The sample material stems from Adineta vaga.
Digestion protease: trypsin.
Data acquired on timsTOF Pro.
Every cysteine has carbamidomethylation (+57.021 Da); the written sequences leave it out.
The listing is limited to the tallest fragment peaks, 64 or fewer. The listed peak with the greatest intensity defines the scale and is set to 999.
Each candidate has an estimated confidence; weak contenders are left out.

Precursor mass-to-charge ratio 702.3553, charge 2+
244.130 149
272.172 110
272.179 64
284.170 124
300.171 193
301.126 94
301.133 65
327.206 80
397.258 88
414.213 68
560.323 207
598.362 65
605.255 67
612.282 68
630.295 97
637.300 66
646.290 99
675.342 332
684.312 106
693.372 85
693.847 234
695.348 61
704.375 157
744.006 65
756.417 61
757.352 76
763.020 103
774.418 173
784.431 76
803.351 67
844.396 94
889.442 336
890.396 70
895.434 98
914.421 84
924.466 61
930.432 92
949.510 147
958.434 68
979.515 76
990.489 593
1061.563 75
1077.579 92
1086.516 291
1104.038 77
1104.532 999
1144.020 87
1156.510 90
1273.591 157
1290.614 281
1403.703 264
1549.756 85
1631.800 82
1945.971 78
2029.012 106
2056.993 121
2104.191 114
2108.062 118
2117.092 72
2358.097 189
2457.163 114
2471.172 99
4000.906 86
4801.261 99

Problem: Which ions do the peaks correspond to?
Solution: 284.17 -> y2; 397.26 -> y3; 560.32 -> y4; 675.34 -> y5; 774.42 -> y6; 889.44 -> y7; 990.49 -> y8; 1104.53 -> y9; 1290.61 -> y10; 300.17 -> b2; 414.21 -> b3; 630.30 -> b5; 844.40 -> b7; 756.42 -> y6-H2O; 1086.52 -> y9-H2O; 1273.59 -> y10-NH3; 637.30 -> y10-NH3^2+; 612.28 -> b5-H2O; 272.18 -> a2; 693.85 -> prec-NH3^2+; 1403.70 -> prec

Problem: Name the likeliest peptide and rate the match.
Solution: LWNTDVDYIHK (secure)

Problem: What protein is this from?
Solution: Transducin beta-like protein 2 (IZO911_LOCUS38191, A0A815J3H1, Adineta steineri), residues 384 to 394 (shared; other genes: 5).

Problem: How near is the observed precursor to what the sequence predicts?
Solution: Calculation gives m/z 702.3513, hence an error of +5.6 ppm.